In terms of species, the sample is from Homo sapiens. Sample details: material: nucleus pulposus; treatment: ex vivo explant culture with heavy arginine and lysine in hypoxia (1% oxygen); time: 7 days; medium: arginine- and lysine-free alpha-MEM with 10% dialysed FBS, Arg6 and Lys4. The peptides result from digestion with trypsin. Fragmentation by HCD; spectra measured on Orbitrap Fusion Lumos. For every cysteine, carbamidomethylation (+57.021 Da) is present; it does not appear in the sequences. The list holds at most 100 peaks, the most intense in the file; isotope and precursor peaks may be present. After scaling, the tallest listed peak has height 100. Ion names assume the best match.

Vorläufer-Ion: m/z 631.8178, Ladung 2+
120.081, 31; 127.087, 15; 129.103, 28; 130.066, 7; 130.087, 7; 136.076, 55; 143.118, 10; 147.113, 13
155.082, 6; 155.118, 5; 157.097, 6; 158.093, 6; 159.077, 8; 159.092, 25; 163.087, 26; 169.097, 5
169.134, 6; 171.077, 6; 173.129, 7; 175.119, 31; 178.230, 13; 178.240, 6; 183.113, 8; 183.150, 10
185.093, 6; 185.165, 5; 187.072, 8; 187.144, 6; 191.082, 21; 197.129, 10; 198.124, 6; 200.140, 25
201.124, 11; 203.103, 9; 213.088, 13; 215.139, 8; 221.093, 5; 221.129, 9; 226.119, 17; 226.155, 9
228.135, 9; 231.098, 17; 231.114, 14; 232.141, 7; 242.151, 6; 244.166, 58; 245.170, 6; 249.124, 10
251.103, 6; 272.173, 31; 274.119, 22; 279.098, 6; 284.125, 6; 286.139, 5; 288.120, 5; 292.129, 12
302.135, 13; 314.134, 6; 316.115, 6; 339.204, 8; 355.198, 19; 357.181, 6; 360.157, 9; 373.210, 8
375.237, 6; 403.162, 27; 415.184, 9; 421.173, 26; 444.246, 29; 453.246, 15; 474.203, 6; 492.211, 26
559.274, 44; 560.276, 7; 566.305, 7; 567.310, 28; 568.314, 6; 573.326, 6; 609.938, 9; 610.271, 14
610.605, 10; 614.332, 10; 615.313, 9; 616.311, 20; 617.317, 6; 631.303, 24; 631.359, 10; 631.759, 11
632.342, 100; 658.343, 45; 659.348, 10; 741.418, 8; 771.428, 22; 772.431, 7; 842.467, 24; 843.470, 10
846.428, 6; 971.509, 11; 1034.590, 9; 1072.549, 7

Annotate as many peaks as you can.
147.113 → y1 +K
244.166 → y2 +P
373.210 → y3 +E
444.246 → y4 +A
559.274 → y5 +D
658.343 → y6 +V
771.428 → y7 +I
842.467 → y8 +A
971.509 → y9 +E
1072.549 → y10 +T
191.082 → b1 +[+43.0058]-F
292.129 → b2 +T
421.173 → b3 +E
492.211 → b4 +A
129.103 → y1-H2O
130.087 → y1-NH3
226.155 → y2-H2O
355.198 → y3-H2O
274.119 → b2-H2O
403.162 → b3-H2O
474.203 → b4-H2O
163.087 → a1
284.125 → internal TEA-H2O
286.139 → internal VDA
302.135 → internal TEA
316.115 → internal DAE
415.184 → internal VDAE
120.081 → immonium F
245.170 → y2 M+1
560.276 → y5 M+1
659.348 → y6 M+1
772.431 → y7 M+1
843.470 → y8 M+1

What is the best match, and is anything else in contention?
[+43.0058]-FTEAIVDAEPK (very likely)

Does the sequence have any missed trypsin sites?
Missed sites: 0.

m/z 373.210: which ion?
Identity of m/z 373.210: y3 - the last 3 residues (EPK), charge 1+.

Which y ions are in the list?
y1, y2, y3, y4, y5, y6, y7, y8, y9 and y10.